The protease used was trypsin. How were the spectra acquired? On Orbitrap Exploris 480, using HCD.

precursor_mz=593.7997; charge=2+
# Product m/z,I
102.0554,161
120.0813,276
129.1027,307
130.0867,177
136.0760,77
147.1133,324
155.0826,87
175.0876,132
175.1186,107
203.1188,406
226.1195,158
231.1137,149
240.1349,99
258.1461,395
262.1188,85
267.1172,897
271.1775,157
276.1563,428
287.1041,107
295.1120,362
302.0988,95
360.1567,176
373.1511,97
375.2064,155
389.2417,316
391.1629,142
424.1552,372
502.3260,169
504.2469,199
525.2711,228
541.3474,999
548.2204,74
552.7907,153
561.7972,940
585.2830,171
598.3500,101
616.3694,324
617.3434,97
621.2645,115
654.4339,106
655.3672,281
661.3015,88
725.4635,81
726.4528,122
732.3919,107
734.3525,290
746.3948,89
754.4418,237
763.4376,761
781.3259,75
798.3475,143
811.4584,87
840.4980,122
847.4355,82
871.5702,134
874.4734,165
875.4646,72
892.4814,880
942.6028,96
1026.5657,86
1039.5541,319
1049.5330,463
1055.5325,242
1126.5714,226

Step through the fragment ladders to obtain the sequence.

Precursor m/z = 593.7997, charge = 2+, neutral mass = 1185.585 Da.

Reading the y ions from the C-terminus, with water plus a proton (19.018) as the start:
y1 147.1133: +128.0955 = K
y2 276.1563: +129.0430 = E
y3 389.2417: +113.0854 = L/I
y4 502.3260: +113.0843 = L/I
y5 616.3694: +114.0434 = N
y6 763.4376: +147.0682 = F
y7 892.4814: +129.0438 = E
y8 1039.5541: +147.0727 = F
Spacing between the final y ion and MH+: 147.04 = M(+15.99)

Take a proton (1.007) as the start and read the b series from the N-terminus:
b2 295.1120: +294.1047 = a gap that may be F + M(+15.99), or M + Y (this step gives no order)
b3 424.1552: +129.0432 = E
b(n) 798.3475: +374.1923 = an open gap
From the final b ion to the whole peptide (MH+ minus water): 370.23 = an open gap

Calculated mass 1185.574 Da; matched peptide M(ox)FEFNLIEK. These steps cannot tell L from I.

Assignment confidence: very high, 99%
Peak identities: 102.0554 imm(E); 120.0813 imm(F); 129.1027 y1-H2O; 130.0867 y1-NH3; 147.1133 y1; 231.1137 b2-CH4SO; 258.1461 y2-H2O; 262.1188 int(FN); 267.1172 a2; 276.1563 y2; 295.1120 b2; 360.1567 b3-CH4SO; 373.1511 int(EFN-H2O); 375.2064 int(FNL); 389.2417 y3; 391.1629 int(EFN); 424.1552 b3; 502.3260 y4; 504.2469 int(EFNL); 561.7972 p-CH4SO(2+); 585.2830 p-NH3(2+); 616.3694 y5; 621.2645 b5-CH4SO; 734.3525 b6-CH4SO; 763.4376 y6; 781.3259 b6-NH3; 798.3475 b6; 847.4355 b7-CH4SO; 874.4734 y7-H2O; 892.4814 y7; 1039.5541 y8
Likely co-fragmented peptide: RLAAWGVGEDAIPGLVR, 3+, precursor 594.00. Ions: 175.1186 y1; 541.3474 y5; 598.3500 b5; 654.4339 y6; 655.3672 b6; 754.4418 b7; 811.4584 b8; 840.4980 y8; 1026.5657 y10; 1055.5325 b10; 1126.5714 b11